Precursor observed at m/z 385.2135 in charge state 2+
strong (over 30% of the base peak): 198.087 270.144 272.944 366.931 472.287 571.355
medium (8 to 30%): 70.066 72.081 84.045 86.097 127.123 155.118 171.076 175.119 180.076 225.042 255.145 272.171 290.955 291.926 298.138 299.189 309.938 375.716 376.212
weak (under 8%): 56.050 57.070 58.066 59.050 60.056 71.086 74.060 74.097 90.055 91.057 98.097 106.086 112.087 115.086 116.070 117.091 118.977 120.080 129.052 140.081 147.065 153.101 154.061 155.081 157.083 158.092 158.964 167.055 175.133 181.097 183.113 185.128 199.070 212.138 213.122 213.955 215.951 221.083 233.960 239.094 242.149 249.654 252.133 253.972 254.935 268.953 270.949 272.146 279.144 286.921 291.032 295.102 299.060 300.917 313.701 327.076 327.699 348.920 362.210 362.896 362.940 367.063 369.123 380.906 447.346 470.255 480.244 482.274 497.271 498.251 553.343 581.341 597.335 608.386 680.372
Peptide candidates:
* APQ[Deamidated]SIPR - 0.70
Measured neutral mass: 768.412 Da
Fragment assignments: [(175.119, "y1"), (272.171, "y2"), (472.287, "y4"), (298.138, "b3"), (498.251, "b5"), (158.092, "y1-NH3"), (255.145, "y2-NH3"), (680.372, "y6-H2O"), (480.244, "b5-H2O"), (270.144, "a3"), (376.212, "p-H2O++"), (70.066, "Imm-P"), (86.097, "Imm-L/I"), (112.087, "Imm-R-NH3")]

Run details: The sample under study is from Homo sapiens. The sample: strain: HEK293T; material: cells; extract: GST-linear TUBE pulldown, in-gel tryptic digest. Peptides were produced with trypsin as the protease. Tandem mass spectra were obtained on Q Exactive by means of HCD fragmentation.